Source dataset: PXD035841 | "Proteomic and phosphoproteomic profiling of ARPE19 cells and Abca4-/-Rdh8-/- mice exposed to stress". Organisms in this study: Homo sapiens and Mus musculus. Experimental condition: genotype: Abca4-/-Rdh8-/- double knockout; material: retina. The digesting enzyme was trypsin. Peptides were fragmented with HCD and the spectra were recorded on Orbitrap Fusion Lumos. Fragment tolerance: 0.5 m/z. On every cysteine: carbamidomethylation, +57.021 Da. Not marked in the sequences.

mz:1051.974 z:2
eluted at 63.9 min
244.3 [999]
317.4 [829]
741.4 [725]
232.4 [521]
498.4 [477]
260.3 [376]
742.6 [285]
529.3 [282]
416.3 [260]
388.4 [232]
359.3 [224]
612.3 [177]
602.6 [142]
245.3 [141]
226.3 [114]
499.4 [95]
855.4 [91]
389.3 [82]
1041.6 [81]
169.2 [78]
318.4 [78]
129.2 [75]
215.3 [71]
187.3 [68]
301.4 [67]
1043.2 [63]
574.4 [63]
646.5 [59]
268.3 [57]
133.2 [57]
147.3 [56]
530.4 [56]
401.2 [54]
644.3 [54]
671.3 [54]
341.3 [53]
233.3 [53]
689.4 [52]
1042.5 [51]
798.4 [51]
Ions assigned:
y1 +K: 147.3
y2 +P: 244.3
y3 +D: 359.3
y5 +GI: 529.3
y6 +D: 644.3
y7 +P: 741.4
y8 +N: 855.4
y9 +W: 1041.6
b2 +CV: 260.3
b3 +G: 317.4
b4 +V: 416.3
b6 +GE: 602.6
b7 +S: 689.4
y1-18: 129.2
y2-18: 226.3
y3-18: 341.3
y11-18^2+: 612.3
b7-18: 671.3
a1: 133.2
a2: 232.4
a4: 388.4
a6: 574.4
y5 iso1: 530.4
y9 iso1: 1042.5
Leading candidate: CVGVGESDGSIWNPDGIDPK picked at isotope +1 0.45; alternatively CVGVGESDGSIWN[+0.9840]PDGIDPK 0.30